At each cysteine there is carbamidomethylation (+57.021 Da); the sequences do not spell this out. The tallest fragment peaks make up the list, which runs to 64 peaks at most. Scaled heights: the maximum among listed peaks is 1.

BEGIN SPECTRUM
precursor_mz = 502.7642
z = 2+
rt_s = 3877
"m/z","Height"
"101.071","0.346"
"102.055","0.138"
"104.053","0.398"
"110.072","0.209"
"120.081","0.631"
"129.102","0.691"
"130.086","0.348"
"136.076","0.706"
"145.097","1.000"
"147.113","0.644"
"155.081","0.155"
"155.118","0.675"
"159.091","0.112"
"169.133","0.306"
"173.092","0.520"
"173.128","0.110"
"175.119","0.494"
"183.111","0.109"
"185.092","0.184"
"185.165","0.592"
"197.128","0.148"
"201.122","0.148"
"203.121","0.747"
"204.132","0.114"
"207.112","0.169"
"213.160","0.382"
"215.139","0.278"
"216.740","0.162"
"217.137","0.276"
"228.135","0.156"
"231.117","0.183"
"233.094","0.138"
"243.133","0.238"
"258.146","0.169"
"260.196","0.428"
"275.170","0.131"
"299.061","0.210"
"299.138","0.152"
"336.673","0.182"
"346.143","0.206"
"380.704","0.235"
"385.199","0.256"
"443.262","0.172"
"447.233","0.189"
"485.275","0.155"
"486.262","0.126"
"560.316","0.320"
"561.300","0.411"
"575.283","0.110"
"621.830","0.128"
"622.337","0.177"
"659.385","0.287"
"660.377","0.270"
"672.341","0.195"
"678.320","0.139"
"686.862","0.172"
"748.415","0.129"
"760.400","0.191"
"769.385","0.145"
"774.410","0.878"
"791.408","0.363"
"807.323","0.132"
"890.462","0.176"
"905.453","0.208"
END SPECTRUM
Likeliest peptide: VMDVINSAR
Certainty: very high, 99%
Mods: none
Calculated monoisotopic mass: 1003.5121 Da
Error: +1.8 ppm
Share of listed intensity explained: 22%
Protein: CDP-diacylglycerol--glycerol-3-phosphate 3-phosphatidyltransferase, mitochondrial (PGS1, Q32NB8)
Order not fixed by the main ion series: S7-A8
Labelled peaks:
175.119	y1 +R
447.233	y4 +NSA
560.316	y5 +I
659.385	y6 +V
774.410	y7 +D
905.453	y8 +M
231.117	b2 +VM
346.143	b3 +D
672.341	b6 +VIN
203.121	a2
104.053	imm(M)

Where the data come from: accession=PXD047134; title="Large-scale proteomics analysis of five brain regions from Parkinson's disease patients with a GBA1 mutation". This sample is of Homo sapiens origin. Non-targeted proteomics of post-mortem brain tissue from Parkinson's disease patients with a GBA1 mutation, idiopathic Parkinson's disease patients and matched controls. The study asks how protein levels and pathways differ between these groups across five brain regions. Digestion of the proteins employed trypsin. Spectra were recorded on Q Exactive HF using HCD fragmentation.